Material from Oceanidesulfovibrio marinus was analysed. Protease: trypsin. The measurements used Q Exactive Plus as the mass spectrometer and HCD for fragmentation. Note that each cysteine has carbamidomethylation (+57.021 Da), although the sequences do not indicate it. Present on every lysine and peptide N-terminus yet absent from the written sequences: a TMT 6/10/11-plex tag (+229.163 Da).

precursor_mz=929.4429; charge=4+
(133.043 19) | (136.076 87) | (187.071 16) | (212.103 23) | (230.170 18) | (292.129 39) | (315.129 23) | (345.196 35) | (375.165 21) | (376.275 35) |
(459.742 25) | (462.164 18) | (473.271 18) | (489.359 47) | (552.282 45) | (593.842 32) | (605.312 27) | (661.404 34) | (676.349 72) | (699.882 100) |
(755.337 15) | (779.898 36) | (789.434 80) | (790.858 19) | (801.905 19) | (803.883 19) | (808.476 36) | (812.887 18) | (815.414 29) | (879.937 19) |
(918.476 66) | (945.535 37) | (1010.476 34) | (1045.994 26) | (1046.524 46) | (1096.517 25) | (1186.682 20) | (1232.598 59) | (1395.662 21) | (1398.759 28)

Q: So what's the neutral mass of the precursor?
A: Result 3713.742 Da; calc: (m/z − 1.00728) × 4.

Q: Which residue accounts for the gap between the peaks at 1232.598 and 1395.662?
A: The residue mass of tyrosine (Y) is 163.063, which matches the gap of 163.064.

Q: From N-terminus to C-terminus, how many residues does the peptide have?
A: Number of residues: 29.

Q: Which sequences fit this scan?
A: DPYALEQGEYQTACTEACPN[Deamidated]GAIHFGDLK, very strong, 98%

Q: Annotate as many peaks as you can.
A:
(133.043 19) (imm C(cam)) | (136.076 87) (imm Y) | (187.071 16) (GE internal) | (212.103 23) (?) | (230.170 18) (tag ion) | (292.129 39) (YQ internal) | (315.129 23) (EQG internal) | (345.196 35) (b1) | (375.165 21) (?) | (376.275 35) (y1) |
(459.742 25) (?) | (462.164 18) (ACTE internal) | (473.271 18) (y6(2+)) | (489.359 47) (y2) | (552.282 45) (?) | (593.842 32) (y9(2+)) | (605.312 27) (b3) | (661.404 34) (y4) | (676.349 72) (b4) | (699.882 100) (y11(2+)) |
(755.337 15) (?) | (779.898 36) (y12(2+)) | (789.434 80) (b5) | (790.858 19) (?) | (801.905 19) (?) | (803.883 19) (?) | (808.476 36) (y5) | (812.887 18) (?) | (815.414 29) (y13(2+)) | (879.937 19) (y14(2+)) |
(918.476 66) (b6) | (945.535 37) (y6) | (1010.476 34) (y16(2+)) | (1045.994 26) (y17(2+)) | (1046.524 46) (?) | (1096.517 25) (y18(2+)) | (1186.682 20) (y9) | (1232.598 59) (b9) | (1395.662 21) (b10) | (1398.759 28) (y11)

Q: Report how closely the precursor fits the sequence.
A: The calculated m/z equals 929.4419; accordingly, the error equals +1.1 ppm.